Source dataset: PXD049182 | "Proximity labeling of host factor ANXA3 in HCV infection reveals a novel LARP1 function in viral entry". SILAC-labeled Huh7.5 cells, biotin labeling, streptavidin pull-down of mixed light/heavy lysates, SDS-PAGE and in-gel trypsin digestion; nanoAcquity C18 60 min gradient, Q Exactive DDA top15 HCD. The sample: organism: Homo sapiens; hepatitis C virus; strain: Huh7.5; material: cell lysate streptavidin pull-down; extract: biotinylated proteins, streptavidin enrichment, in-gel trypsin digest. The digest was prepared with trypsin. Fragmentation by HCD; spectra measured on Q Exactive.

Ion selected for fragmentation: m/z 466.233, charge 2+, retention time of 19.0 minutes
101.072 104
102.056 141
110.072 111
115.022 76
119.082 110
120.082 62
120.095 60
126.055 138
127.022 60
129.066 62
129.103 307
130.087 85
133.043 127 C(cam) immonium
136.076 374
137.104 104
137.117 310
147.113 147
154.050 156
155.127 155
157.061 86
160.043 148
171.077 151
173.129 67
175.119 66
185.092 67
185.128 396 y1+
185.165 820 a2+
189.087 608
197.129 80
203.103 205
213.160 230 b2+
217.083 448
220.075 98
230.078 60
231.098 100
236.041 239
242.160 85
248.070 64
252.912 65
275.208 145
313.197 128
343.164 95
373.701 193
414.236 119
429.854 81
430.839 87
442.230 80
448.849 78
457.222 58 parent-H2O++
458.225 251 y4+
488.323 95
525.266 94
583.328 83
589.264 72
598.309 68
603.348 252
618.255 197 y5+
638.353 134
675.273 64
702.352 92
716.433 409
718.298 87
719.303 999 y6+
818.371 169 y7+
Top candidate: IVTC(cam)GTDR(+10)
Conf.: confident, 99%
Elemental formula: C30[13C]6H64N8[15N]4O14S | Theoretical neutral mass: 930.4468 Da | Bonds covered: 5 of 7 | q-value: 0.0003 | From protein: Actin-related protein 2/3 complex subunit 1B (ARPC1B, O15143) | Residues: 67-74 | Residues whose order the peaks leave open: G5-D7